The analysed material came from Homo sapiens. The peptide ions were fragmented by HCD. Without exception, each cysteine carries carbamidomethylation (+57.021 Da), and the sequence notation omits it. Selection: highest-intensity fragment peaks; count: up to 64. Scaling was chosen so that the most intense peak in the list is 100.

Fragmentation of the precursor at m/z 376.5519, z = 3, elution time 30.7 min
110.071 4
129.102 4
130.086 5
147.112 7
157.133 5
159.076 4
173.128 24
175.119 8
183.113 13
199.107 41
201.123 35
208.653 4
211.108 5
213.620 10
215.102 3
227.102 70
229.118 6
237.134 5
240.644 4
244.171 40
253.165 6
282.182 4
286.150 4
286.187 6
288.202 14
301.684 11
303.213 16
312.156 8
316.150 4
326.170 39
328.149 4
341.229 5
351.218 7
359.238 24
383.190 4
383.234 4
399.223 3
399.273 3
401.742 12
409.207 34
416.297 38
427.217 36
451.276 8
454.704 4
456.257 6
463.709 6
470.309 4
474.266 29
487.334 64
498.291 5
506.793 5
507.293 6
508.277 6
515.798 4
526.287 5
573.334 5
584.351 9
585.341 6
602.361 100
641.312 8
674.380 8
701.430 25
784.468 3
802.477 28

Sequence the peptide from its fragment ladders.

Since the precursor at m/z 376.5519 has charge 3+, its neutral mass is 1126.634 Da.

The y series is read from the C-terminus and starts from water plus a proton (19.018):
y1 147.112: +128.094 = K
y2 303.213: +156.101 = R
y3 416.297: +113.084 = L/I
y4 487.334: +71.037 = A
y5 602.361: +115.027 = D
y6 701.430: +99.069 = V
y7 802.477: +101.047 = T
Remainder from the last y ion to MH+: 325.16 = an open gap

b ladder (N-terminus first), start = proton (1.007):
b2 227.102: +226.095 = a mass that would fit E + P
b3 326.170: +99.068 = V
b4 427.217: +101.047 = T
b5 526.287: +99.070 = V
b6 641.312: +115.025 = D

Together the steps give [gap 226.095]VTVDALRK, with each open stretch written as its mass. L is written for L/I.

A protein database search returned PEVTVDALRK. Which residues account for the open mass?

226.095 Da is PE, whose residues add up to 226.095.
Whole peptide: calculated 1126.635 Da, measured 1126.634.

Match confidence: very strong
Fragment ions: y1 147.112, y2 303.213, y3 416.297, y3++ 208.653, y4 487.334, y4++ 244.171, y5 602.361, y5++ 301.684, y6 701.430, y6++ 351.218, y7 802.477, y7++ 401.742, y8++ 451.276, y9++ 515.798, b2 227.102, b3 326.170, b4 427.217, b5 526.287, b6 641.312, y1-H2O 129.102, y1-NH3 130.086, y2-NH3 286.187, y3-NH3 399.273, y4-NH3 470.309, y5-H2O 584.351, y7-H2O 784.468, y9-H2O++ 506.793, b4-H2O 409.207, b5-H2O 508.277, a2 199.107, a4 399.223, a5 498.291, internal VT-CO 173.128, internal VT-H2O 183.113, internal VT 201.123, internal EV-H2O 211.108, internal VD 215.102, internal EV 229.118, internal TVD 316.150, internal ALR 341.229, internal DALR 456.257, y9-H2O++ 13C 507.293